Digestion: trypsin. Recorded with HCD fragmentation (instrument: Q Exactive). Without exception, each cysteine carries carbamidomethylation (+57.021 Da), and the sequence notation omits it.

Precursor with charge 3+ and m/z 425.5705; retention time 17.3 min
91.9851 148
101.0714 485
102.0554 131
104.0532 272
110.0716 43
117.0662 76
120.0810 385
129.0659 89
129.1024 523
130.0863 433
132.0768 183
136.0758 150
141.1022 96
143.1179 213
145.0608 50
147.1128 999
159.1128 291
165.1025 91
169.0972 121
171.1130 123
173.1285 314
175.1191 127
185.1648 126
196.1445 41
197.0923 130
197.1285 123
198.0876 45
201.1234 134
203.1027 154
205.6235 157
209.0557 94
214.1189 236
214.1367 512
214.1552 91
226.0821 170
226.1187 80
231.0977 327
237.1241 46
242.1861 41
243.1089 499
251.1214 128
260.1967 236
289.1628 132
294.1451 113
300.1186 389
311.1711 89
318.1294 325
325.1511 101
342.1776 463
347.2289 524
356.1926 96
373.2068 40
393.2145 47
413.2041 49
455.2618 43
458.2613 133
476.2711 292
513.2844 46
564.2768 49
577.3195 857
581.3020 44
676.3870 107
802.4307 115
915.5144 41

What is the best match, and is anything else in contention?
VNQIGSVTESIK (prob. 99%)

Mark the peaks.
101.0714 Q immonium, 102.0554 E immonium, 129.1024 y1-H2O, 130.0863 y1-NH3, 147.1128 y1, 197.0923 b2-NH3, 214.1189 b2, 242.1861 y2-H2O, 260.1967 y2, 289.1628 y5^2, 300.1186 internal-TES-H2O, 318.1294 internal-TES, 325.1511 b3-NH3, 342.1776 b3, 347.2289 y3, 356.1926 internal-NQI, 373.2068 y7-H2O^2, 455.2618 b4, 458.2613 y4-H2O, 476.2711 y4, 577.3195 y5, 581.3020 b6-H2O, 676.3870 y6, 802.4307 y8-H2O, 915.5144 y9-H2O

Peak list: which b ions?
b2, b3 and b4.

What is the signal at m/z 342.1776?
m/z 342.1776 is identified as b3, representing the first 3 residues (VNQ), charge 1+.

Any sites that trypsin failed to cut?
Count: 0.